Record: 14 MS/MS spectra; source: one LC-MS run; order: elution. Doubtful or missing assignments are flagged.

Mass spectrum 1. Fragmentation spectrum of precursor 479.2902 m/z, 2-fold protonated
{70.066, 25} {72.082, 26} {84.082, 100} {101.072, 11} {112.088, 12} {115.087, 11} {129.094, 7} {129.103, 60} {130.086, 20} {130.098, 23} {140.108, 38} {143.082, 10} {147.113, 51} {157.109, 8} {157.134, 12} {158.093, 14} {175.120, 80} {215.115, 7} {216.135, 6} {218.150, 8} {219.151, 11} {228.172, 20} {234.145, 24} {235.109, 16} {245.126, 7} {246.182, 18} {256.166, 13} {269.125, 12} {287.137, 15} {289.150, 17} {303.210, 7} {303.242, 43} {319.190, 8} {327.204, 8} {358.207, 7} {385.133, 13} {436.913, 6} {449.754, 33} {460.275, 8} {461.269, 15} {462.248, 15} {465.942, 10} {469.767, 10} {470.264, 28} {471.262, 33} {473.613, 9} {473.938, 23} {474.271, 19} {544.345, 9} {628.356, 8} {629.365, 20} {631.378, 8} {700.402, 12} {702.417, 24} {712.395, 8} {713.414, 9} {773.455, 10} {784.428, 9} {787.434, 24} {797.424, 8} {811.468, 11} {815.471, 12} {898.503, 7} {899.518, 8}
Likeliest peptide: K(prop)AASKAPTK
Chance of being right: 90%
Mods: propionylation on K1; Monoisotopic mass: 956.5655 Da; Protein's organism: Homo sapiens; Observed mass: 956.566 Da; Stretches of unproven order: K5-T8
Identified fragments: 70.066: imm P, 84.082: imm K-NH3, 129.103: y1-H2O, 130.086: y1-NH3, 147.113: y1, 157.134: a1, 228.172: a2, 256.166: b2, 327.204: b3, 544.345: y5, 631.378: y6, 702.417: y7, 773.455: y8, 811.468: b8

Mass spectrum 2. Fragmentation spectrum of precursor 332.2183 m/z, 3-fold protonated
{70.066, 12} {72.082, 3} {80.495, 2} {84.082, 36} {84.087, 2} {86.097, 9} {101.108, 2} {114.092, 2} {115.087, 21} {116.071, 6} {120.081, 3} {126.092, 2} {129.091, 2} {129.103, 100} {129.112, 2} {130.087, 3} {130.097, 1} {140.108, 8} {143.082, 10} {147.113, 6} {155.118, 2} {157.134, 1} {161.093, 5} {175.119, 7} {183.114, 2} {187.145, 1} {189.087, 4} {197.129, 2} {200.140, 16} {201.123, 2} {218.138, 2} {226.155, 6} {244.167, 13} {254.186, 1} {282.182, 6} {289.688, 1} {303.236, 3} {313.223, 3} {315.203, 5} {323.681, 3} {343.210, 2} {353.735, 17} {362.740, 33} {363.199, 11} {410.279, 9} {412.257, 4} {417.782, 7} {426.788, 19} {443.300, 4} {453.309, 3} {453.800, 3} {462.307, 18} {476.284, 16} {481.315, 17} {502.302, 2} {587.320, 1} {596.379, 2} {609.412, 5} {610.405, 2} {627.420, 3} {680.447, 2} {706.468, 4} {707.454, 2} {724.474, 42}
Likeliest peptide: AAKPK(prop)KAPK
Chance of being right: 80%
Runners-up: AAKPKK(prop)APK [10%]
The peaks do not settle the modification site.
Protein's organism: Homo sapiens; Observed mass: 993.633 Da
Identified fragments, taking the likeliest candidate: 70.066: imm P, 84.082: imm K-NH3, 101.108: imm K, 115.087: a2, 129.103: y1-H2O, 130.087: y1-NH3, 143.082: b2, 147.113: y1, 226.155: y2-H2O, 244.167: y2, 315.203: y3, 362.740: y6^2+, 410.279: int. KPK(prop), 426.788: y7^2+, 443.300: y4, 462.307: y8^2+, 481.315: int. AKPK(prop), 627.420: y5, 680.447: b6, 724.474: y6

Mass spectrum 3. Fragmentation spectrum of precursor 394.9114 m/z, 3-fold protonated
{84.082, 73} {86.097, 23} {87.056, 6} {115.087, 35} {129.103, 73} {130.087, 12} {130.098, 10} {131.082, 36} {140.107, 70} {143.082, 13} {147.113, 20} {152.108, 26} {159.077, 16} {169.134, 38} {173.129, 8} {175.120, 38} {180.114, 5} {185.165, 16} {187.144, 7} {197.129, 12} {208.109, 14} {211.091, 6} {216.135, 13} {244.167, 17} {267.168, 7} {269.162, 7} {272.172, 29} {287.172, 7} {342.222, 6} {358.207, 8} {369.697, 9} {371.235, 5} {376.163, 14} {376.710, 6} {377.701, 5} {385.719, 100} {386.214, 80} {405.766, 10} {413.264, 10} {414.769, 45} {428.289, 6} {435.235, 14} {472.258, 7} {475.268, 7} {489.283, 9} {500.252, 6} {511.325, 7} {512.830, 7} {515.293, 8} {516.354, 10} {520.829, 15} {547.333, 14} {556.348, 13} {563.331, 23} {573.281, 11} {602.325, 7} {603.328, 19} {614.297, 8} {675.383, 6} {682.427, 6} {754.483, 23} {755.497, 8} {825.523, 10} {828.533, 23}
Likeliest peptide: AASKAPTKK(prop)PK
Chance of being right: 85%
Runners-up: AASKAPTK(prop)KPK [5%]
The peaks do not settle the modification site.
Mods: propionylation on K9; Monoisotopic mass: 1181.7132 Da; Protein's organism: Homo sapiens; Observed mass: 1181.712 Da; Stretches of unproven order: S3-K4, P6-K8
Identified fragments, taking the likeliest candidate: 84.082: imm K-NH3, 115.087: a2, 129.103: y1-H2O, 130.087: y1-NH3, 143.082: b2, 147.113: y1, 244.167: y2, 358.207: b4, 371.235: y10^3+, 413.264: y7^2+, 428.289: y3, 520.829: y9^2+, 556.348: y10^2+, 754.483: y6, 825.523: y7

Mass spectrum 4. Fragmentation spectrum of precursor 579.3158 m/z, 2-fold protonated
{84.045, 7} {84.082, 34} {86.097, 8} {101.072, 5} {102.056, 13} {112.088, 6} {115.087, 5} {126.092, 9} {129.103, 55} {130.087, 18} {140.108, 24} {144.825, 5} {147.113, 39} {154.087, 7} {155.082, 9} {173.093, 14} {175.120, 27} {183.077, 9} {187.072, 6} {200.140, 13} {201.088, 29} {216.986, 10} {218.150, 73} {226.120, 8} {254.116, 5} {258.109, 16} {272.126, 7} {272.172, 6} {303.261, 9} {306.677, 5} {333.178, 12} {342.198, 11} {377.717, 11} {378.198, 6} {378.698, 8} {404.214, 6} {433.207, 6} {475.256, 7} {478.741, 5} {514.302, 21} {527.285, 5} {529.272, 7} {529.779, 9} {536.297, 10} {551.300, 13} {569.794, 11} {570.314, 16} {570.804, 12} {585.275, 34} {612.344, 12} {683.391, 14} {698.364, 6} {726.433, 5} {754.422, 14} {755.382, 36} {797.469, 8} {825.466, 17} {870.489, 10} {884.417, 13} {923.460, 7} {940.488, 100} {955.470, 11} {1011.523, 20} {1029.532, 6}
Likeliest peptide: RAEAK(prop)AAADAK
Chance of being right: 90%
Mods: propionylation on K5; Monoisotopic mass: 1156.6200 Da; Protein's organism: Homo sapiens; Observed mass: 1156.617 Da; Stretches of unproven order: R1-K5
Identified fragments: 84.045: imm E-H2O, 84.082: imm K-NH3, 102.056: imm E, 112.088: imm R-NH3, 129.103: y1-H2O, 130.087: y1-NH3, 147.113: y1, 173.093: int. AE-CO, 183.077: int. AE-H2O, 187.072: int. AD, 200.140: y2-H2O, 201.088: int. AE, 218.150: y2, 254.116: int. AEA-H2O, 258.109: int. AAD, 272.126: int. AEA, 306.677: b5^2+, 333.178: y3, 342.198: b6^2+, 377.717: b7^2+, 404.214: y4, 475.256: y5, 529.272: y6-NH3, 570.314: p-H2O^2+, 570.804: p-NH3^2+, 612.344: b5, 683.391: b6, 726.433: a7, 754.422: b7, 797.469: a8, 825.466: b8, 923.460: b9-NH3, 940.488: b9, 1011.523: b10

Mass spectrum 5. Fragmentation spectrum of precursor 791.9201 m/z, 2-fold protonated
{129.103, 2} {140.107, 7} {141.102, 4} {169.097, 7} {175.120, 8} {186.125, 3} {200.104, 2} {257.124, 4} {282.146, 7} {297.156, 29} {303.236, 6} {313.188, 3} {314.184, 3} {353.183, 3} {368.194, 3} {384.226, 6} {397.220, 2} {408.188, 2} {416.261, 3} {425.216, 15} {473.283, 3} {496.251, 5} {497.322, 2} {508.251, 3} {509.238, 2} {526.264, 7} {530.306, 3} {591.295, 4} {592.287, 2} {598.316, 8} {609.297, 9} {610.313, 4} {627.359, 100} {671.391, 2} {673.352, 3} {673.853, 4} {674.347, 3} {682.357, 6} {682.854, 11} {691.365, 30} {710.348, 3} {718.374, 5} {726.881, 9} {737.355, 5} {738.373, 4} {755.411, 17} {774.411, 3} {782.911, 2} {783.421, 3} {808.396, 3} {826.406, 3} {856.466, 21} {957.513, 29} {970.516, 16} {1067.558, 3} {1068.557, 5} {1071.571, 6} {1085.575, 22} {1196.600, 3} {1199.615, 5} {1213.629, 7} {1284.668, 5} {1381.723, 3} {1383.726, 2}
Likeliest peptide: AQK(prop)QTPMASSPRPK
Chance of being right: 40%
Observed mass: 1581.826 Da
Identified fragments: 129.103: y1-H2O, 200.104: b2, 384.226: b3, 497.322: y4, 592.287: b11^2+, 671.391: y6, 710.348: b13-NH3^2+, 782.911: p-H2O^2+, 783.421: p-NH3^2+, 970.516: y9, 1071.571: y10, 1199.615: y11, 1383.726: y12

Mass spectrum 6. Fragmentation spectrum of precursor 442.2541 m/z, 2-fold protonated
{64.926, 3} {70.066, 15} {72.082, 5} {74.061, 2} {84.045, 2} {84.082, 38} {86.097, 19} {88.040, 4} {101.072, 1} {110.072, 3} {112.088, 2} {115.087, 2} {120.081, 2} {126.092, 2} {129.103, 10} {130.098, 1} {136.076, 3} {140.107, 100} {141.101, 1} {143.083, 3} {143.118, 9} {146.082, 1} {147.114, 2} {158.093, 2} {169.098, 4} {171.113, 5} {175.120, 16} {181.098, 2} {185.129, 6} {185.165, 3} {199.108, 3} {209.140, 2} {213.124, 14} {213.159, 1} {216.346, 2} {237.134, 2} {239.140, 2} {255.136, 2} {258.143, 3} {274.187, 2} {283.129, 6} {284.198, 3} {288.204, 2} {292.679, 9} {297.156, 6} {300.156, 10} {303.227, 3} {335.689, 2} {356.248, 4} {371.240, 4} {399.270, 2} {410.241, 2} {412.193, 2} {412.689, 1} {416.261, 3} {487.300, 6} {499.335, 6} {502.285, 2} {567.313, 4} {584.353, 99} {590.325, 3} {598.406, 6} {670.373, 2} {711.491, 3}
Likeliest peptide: DK(prop)PAQIR
Chance of being right: 90%
Mods: propionylation on K2; Monoisotopic mass: 882.4923 Da; Protein's organism: Homo sapiens; Observed mass: 882.494 Da; Stretches of unproven order: D1-K2
Identified fragments: 70.066: imm P, 84.045: imm Q-NH3, 86.097: imm L/I, 88.040: a1, 101.072: imm Q, 112.088: imm R-NH3, 158.093: y1-NH3, 175.120: y1, 283.129: b2-NH3, 288.204: y2, 292.679: y5^2+, 297.156: int. PAQ, 300.156: b2, 410.241: int. PAQI, 416.261: y3, 487.300: y4, 584.353: y5

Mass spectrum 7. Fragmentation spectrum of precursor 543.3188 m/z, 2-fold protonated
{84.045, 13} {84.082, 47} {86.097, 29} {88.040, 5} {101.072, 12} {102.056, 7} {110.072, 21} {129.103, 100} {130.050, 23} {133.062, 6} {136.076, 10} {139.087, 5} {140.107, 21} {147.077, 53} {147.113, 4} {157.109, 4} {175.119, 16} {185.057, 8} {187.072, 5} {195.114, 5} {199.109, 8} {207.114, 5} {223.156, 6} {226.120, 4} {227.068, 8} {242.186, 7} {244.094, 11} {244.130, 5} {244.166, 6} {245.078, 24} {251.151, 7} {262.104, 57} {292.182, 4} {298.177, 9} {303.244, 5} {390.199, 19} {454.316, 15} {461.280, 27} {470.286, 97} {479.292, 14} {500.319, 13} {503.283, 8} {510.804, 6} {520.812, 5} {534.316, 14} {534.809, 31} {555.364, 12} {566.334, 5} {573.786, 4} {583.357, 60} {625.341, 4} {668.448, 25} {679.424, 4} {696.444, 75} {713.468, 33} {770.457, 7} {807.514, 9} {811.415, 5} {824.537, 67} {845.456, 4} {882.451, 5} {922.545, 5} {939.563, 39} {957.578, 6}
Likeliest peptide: LRK(prop)EIQDK
Chance of being right: 85%
Mods: propionylation on K3; Monoisotopic mass: 1084.6241 Da; Protein's organism: Homo sapiens; Observed mass: 1084.623 Da; Stretches of unproven order: L1-K3, Q6-D7
Identified fragments: 84.045: imm E-H2O, 84.082: imm K-NH3, 86.097: imm L/I, 88.040: imm D, 101.072: imm Q, 102.056: imm E, 129.103: y1-H2O, 147.113: y1, 244.130: y2-H2O, 292.182: b4^2+, 390.199: y3, 454.316: b3, 503.283: y4, 534.316: p-H2O^2+, 534.809: p-NH3^2+, 555.364: a4, 566.334: b4-NH3, 583.357: b4, 668.448: a5, 696.444: b5

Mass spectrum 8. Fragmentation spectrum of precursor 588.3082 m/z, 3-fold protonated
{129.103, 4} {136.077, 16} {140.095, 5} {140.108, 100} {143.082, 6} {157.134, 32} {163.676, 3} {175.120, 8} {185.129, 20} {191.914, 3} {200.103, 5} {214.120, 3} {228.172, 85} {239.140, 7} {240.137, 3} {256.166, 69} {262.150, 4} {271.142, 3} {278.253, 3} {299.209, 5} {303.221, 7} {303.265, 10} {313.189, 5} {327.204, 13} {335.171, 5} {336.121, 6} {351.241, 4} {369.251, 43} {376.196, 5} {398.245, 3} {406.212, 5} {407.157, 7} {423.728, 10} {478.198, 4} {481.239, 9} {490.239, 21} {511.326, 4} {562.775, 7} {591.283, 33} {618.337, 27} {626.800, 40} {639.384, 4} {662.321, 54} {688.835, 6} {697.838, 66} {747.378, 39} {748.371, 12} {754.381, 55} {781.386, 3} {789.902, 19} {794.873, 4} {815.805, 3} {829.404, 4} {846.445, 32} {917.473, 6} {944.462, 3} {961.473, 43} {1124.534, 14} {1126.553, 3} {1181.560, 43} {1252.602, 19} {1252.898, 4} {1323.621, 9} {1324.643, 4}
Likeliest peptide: K(prop)ALAAAGYDVEKNNSR
Chance of being right: 60%
Runners-up: (prop)-KALAAAGYDVEKNNSR [30%]
The peaks do not settle the modification site.
Observed mass: 1761.903 Da
Identified fragments, taking the likeliest candidate: 136.077: imm Y, 143.082: int. AA, 157.134: a1, 175.120: y1, 185.129: b3^2+, 200.103: int. AAG, 214.120: int. AAA, 228.172: a2, 239.140: b2-NH3, 256.166: b2, 262.150: y2, 271.142: int. AAAG, 327.204: int. ALAA, 336.121: int. GYD, 351.241: b3-H2O, 369.251: b3, 376.196: y3, 407.157: int. AGYD, 423.728: y7^2+, 481.239: y8^2+, 490.239: y4, 511.326: b5, 562.775: y9^2+, 591.283: y10^2+, 618.337: y5, 626.800: y11^2+, 639.384: b7, 662.321: y12^2+, 688.835: y13-H2O^2+, 697.838: y13^2+, 747.378: y6, 754.381: y14^2+, 781.386: y15-NH3^2+, 789.902: y15^2+, 846.445: y7, 917.473: b9, 961.473: y8, 1124.534: y9, 1181.560: y10, 1252.602: y11, 1323.621: y12

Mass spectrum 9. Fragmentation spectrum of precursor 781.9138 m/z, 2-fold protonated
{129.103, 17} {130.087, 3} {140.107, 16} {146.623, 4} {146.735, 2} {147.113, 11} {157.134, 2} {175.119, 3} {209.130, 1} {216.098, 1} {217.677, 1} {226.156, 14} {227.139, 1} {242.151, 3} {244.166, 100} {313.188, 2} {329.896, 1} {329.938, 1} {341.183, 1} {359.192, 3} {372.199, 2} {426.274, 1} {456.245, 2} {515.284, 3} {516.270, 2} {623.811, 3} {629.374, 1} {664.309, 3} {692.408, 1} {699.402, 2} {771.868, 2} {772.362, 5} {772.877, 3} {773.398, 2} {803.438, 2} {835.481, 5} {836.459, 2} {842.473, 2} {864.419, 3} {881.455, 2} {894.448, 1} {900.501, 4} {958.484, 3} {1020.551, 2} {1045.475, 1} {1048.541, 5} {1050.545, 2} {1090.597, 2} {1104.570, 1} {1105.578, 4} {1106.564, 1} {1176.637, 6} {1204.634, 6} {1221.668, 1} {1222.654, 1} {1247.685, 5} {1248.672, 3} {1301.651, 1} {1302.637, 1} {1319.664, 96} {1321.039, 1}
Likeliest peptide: SQRYESLK(prop)GVDPK
Chance of being right: 90%
Mods: propionylation on K8; Monoisotopic mass: 1561.8100 Da; Protein's organism: Homo sapiens; Observed mass: 1561.813 Da; Stretches of unproven order: S1-Q2, Y4-E5, S6-L7
Identified fragments: 129.103: y1-H2O, 130.087: y1-NH3, 147.113: y1, 216.098: b2, 226.156: y2-H2O, 227.139: y2-NH3, 242.151: int. K(prop)G, 244.166: y2, 341.183: y3-H2O, 359.192: y3, 372.199: b3, 456.245: int. K(prop)GVD, 515.284: y5, 516.270: b8-NH3^2+, 664.309: b5, 699.402: y6, 773.398: p-NH3^2+, 864.419: b7, 1020.551: a8, 1048.541: b8, 1105.578: b9, 1176.637: a10, 1204.634: b10, 1301.651: b11-H2O, 1302.637: b11-NH3, 1319.664: b11

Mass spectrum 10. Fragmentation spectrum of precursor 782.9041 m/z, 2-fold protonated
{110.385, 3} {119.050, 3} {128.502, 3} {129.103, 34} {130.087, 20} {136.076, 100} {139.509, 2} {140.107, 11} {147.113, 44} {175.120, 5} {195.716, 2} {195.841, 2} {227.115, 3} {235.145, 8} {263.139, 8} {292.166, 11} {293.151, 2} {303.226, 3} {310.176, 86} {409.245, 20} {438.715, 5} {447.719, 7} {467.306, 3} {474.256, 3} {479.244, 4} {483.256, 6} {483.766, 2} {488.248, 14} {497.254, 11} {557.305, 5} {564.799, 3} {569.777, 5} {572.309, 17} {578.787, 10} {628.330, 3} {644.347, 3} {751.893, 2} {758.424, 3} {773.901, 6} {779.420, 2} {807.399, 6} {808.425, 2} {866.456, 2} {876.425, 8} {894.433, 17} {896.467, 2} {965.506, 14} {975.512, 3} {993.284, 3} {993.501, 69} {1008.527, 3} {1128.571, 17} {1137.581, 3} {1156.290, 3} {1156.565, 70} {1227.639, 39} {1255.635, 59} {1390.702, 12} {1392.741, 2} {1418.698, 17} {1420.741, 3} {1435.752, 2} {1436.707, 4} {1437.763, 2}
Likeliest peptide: SRK(prop)ESYSVYVYK
Chance of being right: 90%
Mods: propionylation on K3; Monoisotopic mass: 1563.7933 Da; Observed mass: 1563.794 Da; Stretches of unproven order: S1-E4, S5-Y6
Identified fragments: 129.103: y1-H2O, 130.087: y1-NH3, 136.076: imm Y, 147.113: y1, 227.115: b2-NH3, 235.145: int. VY-CO, 263.139: int. VY, 292.166: y2-H2O, 293.151: y2-NH3, 310.176: y2, 409.245: y3, 438.715: b7-H2O^2+, 447.719: b7^2+, 488.248: b8-H2O^2+, 497.254: b8^2+, 557.305: b4, 569.777: b9-H2O^2+, 572.309: y4, 578.787: b9^2+, 773.901: p-H2O^2+, 807.399: b6, 876.425: b7-H2O, 894.433: b7, 965.506: a8, 993.501: b8, 1128.571: a9, 1156.565: b9, 1227.639: a10, 1255.635: b10, 1390.702: a11, 1418.698: b11

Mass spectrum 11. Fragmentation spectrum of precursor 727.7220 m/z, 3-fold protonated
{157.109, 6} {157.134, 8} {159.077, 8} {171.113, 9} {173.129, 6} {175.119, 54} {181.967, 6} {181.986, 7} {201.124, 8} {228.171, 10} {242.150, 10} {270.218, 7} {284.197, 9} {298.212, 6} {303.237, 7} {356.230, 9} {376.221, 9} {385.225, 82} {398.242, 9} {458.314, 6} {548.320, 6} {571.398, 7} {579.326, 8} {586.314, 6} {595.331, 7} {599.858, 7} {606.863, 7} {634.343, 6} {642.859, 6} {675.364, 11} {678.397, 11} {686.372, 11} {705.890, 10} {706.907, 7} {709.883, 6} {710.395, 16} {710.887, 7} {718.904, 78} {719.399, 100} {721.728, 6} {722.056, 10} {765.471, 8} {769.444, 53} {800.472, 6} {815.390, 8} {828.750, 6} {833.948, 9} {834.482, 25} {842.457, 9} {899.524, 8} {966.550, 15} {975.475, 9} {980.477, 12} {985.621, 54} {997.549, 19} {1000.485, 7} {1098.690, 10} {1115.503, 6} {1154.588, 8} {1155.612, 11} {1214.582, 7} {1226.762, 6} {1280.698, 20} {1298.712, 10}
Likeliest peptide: SALDKTEELEVSNGHLVK(prop)R
Chance of being right: 30%
Observed mass: 2180.144 Da
Identified fragments: 157.109: y1-H2O, 159.077: b2, 175.119: y1, 458.314: y3, 571.398: y4, 709.883: y12-H2O^2+, 710.395: y12-NH3^2+, 718.904: y12^2+, 719.399: y12^2+ isotope, 721.728: p-H2O^3+, 722.056: p-NH3^3+, 765.471: y6, 833.948: y14^2+, 966.550: y8

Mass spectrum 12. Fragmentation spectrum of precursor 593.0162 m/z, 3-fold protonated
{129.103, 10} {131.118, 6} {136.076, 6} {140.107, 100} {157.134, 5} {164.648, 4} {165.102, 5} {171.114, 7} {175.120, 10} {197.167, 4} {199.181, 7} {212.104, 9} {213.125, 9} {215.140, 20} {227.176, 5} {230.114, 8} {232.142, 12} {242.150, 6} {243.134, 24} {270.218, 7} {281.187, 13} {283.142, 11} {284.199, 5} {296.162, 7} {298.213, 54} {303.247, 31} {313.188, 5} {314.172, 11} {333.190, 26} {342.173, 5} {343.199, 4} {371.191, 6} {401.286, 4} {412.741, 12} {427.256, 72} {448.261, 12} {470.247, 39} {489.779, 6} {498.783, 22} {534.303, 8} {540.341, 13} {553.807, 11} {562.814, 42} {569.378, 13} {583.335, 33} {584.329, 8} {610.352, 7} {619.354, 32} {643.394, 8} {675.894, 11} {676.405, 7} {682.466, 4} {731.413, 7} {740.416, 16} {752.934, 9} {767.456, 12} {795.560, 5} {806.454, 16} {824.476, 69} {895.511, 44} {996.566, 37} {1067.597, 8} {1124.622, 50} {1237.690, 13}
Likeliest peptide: LK(prop)ELIGATAGK(prop)LHTGR
Chance of being right: 90%
Mods: propionylation on K2 and propionylation on K11; Monoisotopic mass: 1776.0258 Da; Protein's organism: Homo sapiens; Observed mass: 1776.027 Da; Stretches of unproven order: L1-K2
Identified fragments: 171.114: int. IG, 175.120: y1, 199.181: int. LI-CO, 212.104: int. GAT-H2O, 215.140: int. EL-CO, 227.176: int. LI, 230.114: int. GAT, 232.142: y2, 242.150: int. GK(prop), 243.134: int. EL, 270.218: a2, 281.187: b2-NH3, 284.199: int. LIG, 296.162: int. K(prop)E-H2O, 298.213: b2, 313.188: int. AGK(prop), 314.172: int. K(prop)E, 333.190: y3, 343.199: int. IGAT, 412.741: y7^2+, 427.256: b3, 448.261: y8^2+, 470.247: y4, 489.779: y9-H2O^2+, 498.783: y9^2+, 534.303: y10^2+, 540.341: b4, 553.807: y11-H2O^2+, 562.814: y11^2+, 583.335: y5, 610.352: y12-H2O^2+, 619.354: y12^2+, 675.894: y13^2+, 731.413: y14-H2O^2+, 740.416: y14^2+, 767.456: y6, 806.454: y7-H2O, 824.476: y7, 895.511: y8, 996.566: y9, 1067.597: y10, 1124.622: y11, 1237.690: y12

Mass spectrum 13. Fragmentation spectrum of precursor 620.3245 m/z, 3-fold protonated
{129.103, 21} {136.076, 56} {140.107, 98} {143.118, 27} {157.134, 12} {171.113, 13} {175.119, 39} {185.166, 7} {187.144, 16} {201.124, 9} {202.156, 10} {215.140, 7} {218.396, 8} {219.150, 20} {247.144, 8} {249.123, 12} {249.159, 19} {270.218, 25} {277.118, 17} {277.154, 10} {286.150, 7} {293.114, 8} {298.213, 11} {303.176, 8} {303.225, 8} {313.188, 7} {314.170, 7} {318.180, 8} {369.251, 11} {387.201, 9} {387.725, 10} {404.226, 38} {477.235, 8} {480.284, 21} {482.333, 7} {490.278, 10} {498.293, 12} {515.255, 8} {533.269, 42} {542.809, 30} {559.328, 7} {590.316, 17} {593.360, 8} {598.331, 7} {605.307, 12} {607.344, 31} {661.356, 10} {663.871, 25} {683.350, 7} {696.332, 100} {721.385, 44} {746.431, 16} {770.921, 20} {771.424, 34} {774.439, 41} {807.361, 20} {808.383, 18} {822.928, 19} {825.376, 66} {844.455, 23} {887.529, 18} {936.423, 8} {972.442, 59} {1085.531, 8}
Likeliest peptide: LYEK(prop)K(prop)IFEYETQR
Chance of being right: 90%
Mods: propionylation on K4 and propionylation on K5; Monoisotopic mass: 1857.9513 Da; Protein's organism: Homo sapiens; Observed mass: 1857.952 Da; Stretches of unproven order: L1-Y2, E3-K4
Identified fragments: 136.076: imm Y, 175.119: y1, 249.123: int. FE-CO, 249.159: a2, 270.218: int. K(prop)I-CO, 277.118: int. FE, 277.154: b2, 286.150: y2-NH3, 293.114: int. YE, 298.213: int. K(prop)I, 303.176: y2, 314.170: int. EK(prop), 369.251: int. K(prop)K(prop), 387.201: y3-NH3, 387.725: b5^2+, 404.226: y3, 477.235: int. YEK(prop), 480.284: int. EK(prop)K(prop)-H2O, 482.333: int. K(prop)K(prop)I, 498.293: int. EK(prop)K(prop), 515.255: y4-H2O, 533.269: y4, 590.316: b4, 661.356: int. YEK(prop)K(prop), 696.332: y5, 774.439: b5, 807.361: y6-H2O, 825.376: y6, 887.529: b6, 972.442: y7, 1085.531: y8

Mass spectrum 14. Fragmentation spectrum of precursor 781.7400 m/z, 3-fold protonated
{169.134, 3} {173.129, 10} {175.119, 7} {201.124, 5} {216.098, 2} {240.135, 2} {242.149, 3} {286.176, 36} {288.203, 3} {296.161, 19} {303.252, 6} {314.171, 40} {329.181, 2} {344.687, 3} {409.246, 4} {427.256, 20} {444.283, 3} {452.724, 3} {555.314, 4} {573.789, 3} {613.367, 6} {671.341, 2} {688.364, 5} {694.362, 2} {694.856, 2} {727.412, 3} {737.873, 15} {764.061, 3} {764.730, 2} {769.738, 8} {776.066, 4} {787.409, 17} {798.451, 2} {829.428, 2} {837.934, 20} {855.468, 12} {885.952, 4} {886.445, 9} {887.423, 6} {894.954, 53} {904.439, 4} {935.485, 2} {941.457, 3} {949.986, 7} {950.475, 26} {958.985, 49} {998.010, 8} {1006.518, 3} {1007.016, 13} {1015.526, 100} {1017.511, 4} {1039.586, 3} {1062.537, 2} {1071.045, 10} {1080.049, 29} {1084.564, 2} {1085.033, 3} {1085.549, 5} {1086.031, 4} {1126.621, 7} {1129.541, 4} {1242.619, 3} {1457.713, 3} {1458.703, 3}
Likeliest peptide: K(prop)ELQNTVSQLLESEGWNRR
Chance of being right: 85%
Mods: propionylation on K1; Monoisotopic mass: 2342.1979 Da; Protein's organism: Homo sapiens; Observed mass: 2342.198 Da; Stretches of unproven order: L11-E12, S13-E14, G15-W16, N17-R18
Identified fragments: 173.129: int. TV-CO, 175.119: y1, 201.124: int. TV, 216.098: int. NT, 242.149: int. LQ, 286.176: a2, 296.161: b2-H2O, 314.171: b2, 329.181: int. SQL, 344.687: y5^2+, 409.246: b3-H2O, 427.256: b3, 452.724: y7^2+, 555.314: b4, 573.789: y9^2+, 671.341: y5-NH3, 688.364: y5, 694.362: y11^2+, 737.873: y12^2+, 776.066: p-NH3^3+, 787.409: y13^2+, 829.428: y14-NH3^2+, 837.934: y14^2+, 885.952: y15-H2O^2+, 887.423: y7-NH3, 894.954: y15^2+, 904.439: y7, 941.457: b16-NH3^2+, 949.986: b16^2+, 950.475: y16-NH3^2+, 958.985: y16^2+, 1006.518: y17-H2O^2+, 1015.526: y17^2+, 1071.045: y18-H2O^2+, 1080.049: y18^2+, 1084.564: b9, 1129.541: y9-NH3, 1242.619: y10-NH3, 1457.713: y12-NH3

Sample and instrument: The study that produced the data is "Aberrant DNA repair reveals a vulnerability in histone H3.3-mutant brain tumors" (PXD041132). The sample under study is from Homo sapiens. Total extracts run on SDS-PAGE; histone and SNAP-H3.3 bands excised, propionylated, trypsin digested, C8 StageTip cleaned; C18 nanoLC 50-min gradient, Q Exactive HF DDA top10. Experimental condition: strain: U2OS; material: cells (histone gel bands from total extract). Peptides were generated by digestion with trypsin. The instrument was Q Exactive HF, and the fragmentation method was HCD.